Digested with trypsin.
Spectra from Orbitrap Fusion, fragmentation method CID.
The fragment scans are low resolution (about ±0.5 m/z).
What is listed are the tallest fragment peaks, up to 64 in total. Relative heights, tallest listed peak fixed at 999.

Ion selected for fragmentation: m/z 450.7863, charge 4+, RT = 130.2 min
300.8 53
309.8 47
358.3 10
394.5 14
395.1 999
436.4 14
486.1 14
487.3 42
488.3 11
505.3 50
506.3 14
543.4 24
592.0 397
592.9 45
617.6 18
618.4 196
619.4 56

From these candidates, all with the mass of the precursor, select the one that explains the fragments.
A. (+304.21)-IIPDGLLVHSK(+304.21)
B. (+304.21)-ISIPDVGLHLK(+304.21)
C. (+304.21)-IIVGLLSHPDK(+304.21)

B, (+304.21)-ISIPDVGLHLK(+304.21).

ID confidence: very high, 99%
Fragment ions:
ion	m/z
y8^3+	395.1
y8^2+	592.0
b3	618.4
b3 13C	619.4
b2	505.3
b2-18	487.3
y7^2+	543.4
b2 13C	506.3
b2-18 13C	488.3